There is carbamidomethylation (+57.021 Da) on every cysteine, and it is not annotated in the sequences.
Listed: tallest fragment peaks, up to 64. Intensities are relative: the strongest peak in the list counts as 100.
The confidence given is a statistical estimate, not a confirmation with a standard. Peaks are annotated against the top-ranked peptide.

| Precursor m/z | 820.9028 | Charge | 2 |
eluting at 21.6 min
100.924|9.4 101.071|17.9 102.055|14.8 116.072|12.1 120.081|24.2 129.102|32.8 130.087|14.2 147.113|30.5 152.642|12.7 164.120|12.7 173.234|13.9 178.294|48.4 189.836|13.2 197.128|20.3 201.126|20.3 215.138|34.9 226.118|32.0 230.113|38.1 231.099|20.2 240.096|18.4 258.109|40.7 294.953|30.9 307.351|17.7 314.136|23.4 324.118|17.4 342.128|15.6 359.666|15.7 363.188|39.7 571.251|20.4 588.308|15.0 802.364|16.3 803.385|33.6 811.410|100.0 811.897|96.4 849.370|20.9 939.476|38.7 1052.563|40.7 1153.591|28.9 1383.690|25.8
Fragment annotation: 101.07 a1 | 102.06 imm(E) | 120.08 imm(F) | 129.10 y1-H2O | 130.09 y1-NH3 | 147.11 y1 | 197.13 int TL-H2O | 215.14 int TL | 230.11 a2 | 231.10 int ET | 240.10 b2-H2O | 258.11 b2 | 342.13 b3-NH3 | 363.19 y3 | 811.41 y7 | 811.90 precursor-H2O++ | 939.48 y8 | 1052.56 y9 | 1153.59 y10 | 1383.69 y12
Possible peptides:
- QETETLQSTFLSEK	firm, 99%
Chemical formula: C70H113N17O28; Theoretical neutral mass: 1639.7941 Da; Mass error: -1.9 ppm; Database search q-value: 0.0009; Observed mass: 1639.791 Da

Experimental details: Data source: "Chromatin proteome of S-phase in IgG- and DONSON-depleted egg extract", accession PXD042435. The sample derives from Xenopus laevis. The digesting enzyme was trypsin. Acquisition instrument: Orbitrap Fusion Lumos.